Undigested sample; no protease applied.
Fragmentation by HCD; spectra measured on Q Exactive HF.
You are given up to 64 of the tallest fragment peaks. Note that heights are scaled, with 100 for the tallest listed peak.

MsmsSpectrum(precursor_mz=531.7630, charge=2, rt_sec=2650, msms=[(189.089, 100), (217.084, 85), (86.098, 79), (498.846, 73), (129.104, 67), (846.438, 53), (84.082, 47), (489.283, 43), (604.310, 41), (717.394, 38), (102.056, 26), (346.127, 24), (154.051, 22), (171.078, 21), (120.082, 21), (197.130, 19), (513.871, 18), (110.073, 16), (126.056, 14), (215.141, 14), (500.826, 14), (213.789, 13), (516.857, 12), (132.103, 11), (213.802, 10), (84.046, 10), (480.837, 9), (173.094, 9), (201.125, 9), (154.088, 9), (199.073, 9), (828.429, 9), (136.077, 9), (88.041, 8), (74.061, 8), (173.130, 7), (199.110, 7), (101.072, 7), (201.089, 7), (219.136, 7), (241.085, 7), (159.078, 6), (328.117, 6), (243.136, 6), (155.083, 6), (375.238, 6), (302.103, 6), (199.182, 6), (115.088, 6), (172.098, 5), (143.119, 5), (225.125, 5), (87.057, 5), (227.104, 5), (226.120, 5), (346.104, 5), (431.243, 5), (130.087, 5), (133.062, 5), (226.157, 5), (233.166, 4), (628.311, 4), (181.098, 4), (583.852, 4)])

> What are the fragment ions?
132.103 is y1 +L, 219.136 is y2 +S, 375.238 is y3 +R, 489.283 is y4 +N, 604.310 is y5 +D, 717.394 is y6 +L, 846.438 is y7 +E, 217.084 is b2 +SE, 346.127 is b3 +E, 201.125 is y2-H2O, 828.429 is y7-H2O, 199.073 is b2-H2O, 328.117 is b3-H2O, 189.089 is a2, 215.141 is internal EL-CO, 225.125 is internal EL-H2O, 243.136 is internal EL, 84.046 is imm. E-H2O, 86.098 is imm. L/I, 87.057 is imm. N, 88.041 is imm. D, 102.056 is imm. E

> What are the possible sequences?
SEELDNRSL (99%)

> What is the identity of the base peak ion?
m/z 189.089 is assigned as a2, that is, the first 2 residues (SE), charge 1+, minus CO.

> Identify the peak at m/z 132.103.
The peak at m/z 132.103 comes from y1, that is, the last residue (L), charge 1+.